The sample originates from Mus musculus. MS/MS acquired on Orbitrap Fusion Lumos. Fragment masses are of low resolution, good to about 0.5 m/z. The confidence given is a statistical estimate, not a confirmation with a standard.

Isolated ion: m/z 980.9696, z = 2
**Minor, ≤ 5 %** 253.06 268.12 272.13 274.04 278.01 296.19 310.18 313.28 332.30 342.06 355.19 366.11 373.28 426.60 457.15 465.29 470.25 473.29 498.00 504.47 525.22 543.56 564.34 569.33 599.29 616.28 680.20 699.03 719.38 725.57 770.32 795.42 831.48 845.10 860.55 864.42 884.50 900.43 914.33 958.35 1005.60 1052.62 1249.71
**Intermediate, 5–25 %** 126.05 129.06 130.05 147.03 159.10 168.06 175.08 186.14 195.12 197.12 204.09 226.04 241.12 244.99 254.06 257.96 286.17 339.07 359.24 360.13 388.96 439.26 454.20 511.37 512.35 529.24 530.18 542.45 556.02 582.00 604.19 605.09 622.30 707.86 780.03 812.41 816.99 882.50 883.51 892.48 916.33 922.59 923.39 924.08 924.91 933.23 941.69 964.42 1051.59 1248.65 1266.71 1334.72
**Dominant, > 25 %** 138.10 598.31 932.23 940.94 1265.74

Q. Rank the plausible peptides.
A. REQDS[+79.9663]PPMKPGALDAIR
How sure: very strong
Could also be: none

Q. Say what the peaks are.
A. 932.23 (precursor-H3PO4 2+), 598.31 (b5-H3PO4), 1265.74 (y12), 923.39 (b8-H3PO4), 529.24 (b4), 175.08 (y1), 1266.71 (y12 iso1), 359.24 (y3), 812.41 (y8), 1248.65 (y12-NH3), 129.06 (a1), 922.59 (y9-H2O), 286.17 (b2), 360.13 (y3 iso1), 530.18 (b4 iso1), 1051.59 (b9-H3PO4), 1334.72 (y13-H3PO4), 599.29 (b5-H3PO4 iso1), 569.33 (y5-H2O), 1052.62 (b9-H3PO4 iso1), 795.42 (y8-NH3), 268.12 (b2-H2O), 1249.71 (y12-NH3 iso1)

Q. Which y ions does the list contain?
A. y1, y3, y8 and y12.

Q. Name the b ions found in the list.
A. b2 and b4.

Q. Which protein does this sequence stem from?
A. Reticulon-1 (Rtn1, Q8K0T0), residues 483 to 499.